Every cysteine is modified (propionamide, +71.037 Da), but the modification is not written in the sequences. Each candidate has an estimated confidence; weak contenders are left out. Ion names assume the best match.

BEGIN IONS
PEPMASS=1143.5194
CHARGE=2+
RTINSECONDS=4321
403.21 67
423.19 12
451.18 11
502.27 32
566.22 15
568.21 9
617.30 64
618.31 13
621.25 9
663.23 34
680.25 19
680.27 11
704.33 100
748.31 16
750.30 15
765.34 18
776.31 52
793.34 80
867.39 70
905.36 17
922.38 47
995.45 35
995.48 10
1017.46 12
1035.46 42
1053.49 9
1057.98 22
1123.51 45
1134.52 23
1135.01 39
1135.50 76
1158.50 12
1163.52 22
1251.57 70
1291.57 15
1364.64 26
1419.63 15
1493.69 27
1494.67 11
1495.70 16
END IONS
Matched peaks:
403.21  y3
451.18  b4
502.27  y4
566.22  b5
617.30  y5
663.23  b6-NH3
680.25  b6
704.33  y6
765.34  a7
776.31  b7-NH3
793.34  b7
867.39  y7
905.36  b8-NH3
922.38  b8
995.45  y8
1017.46  b9-H2O
1035.46  b9
1123.51  y9
1134.52  precursor-H2O++
1135.01  precursor-NH3++
1135.50  precursor-NH3++ 13C
1163.52  b10
1251.57  y10
1291.57  b11
1364.64  y11
1419.63  b12
1493.69  y12
Putative IDs: {"ATDYDNIEIQQQYSDVNNR": 0.99}
Modified residues: none | Elemental formula: C95H144N28O38 | Theoretical neutral mass: 2285.0196 Da | Bonds covered: 13 of 18 | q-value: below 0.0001 | Organism: Homo sapiens | Termini: one end was not made by the enzyme | Order not fixed by the main ion series: A1-Y4, N17-R19

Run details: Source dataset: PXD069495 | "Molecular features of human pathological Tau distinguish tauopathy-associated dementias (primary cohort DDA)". Sample species: Homo sapiens. Protein cleavage by trypsin. For these measurements the instrument was timsTOF Pro.